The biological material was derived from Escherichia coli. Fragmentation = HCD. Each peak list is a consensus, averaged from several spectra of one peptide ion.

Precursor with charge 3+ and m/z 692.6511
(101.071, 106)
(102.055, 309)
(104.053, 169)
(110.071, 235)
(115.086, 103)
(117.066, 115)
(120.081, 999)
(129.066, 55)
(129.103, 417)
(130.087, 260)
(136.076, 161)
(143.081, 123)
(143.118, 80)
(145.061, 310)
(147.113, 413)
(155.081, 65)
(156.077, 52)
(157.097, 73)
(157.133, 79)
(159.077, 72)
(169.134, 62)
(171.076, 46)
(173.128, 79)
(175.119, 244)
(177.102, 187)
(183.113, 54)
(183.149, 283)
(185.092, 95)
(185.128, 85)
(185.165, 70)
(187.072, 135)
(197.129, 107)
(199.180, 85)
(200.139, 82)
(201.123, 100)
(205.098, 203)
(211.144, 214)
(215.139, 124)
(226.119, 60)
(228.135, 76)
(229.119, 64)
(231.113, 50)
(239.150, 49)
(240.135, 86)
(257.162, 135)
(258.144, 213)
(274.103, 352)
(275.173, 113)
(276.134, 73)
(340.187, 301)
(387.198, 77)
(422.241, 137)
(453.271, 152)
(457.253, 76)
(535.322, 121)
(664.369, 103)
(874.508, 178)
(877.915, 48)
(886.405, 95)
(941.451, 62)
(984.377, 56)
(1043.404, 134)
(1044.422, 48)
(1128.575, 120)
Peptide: SGEIDMTNNSMPIELFQK + a sodium ion in place of a proton (+21.982 Da) (site open) (confidence 99%)
From protein: Periplasmic oligopeptide-binding protein OppA (oppA, P23843)
Protein positions: 264-281
Interpreted peaks: 120.081: imm F; 129.103: y1-H2O; 147.113: y1; 274.103: b3; 145.061: b2; 102.055: imm E; 340.187: int(PIE); 130.087: y1-NH3; 258.144: y2-NH3; 874.508: y7; 104.053: imm M; 453.271: int(PIEL); 422.241: y3; 257.162: y2-H2O; 535.322: y4; 117.066: a2; 275.173: y2; 101.071: imm Q; 664.369: y5; 984.377: b9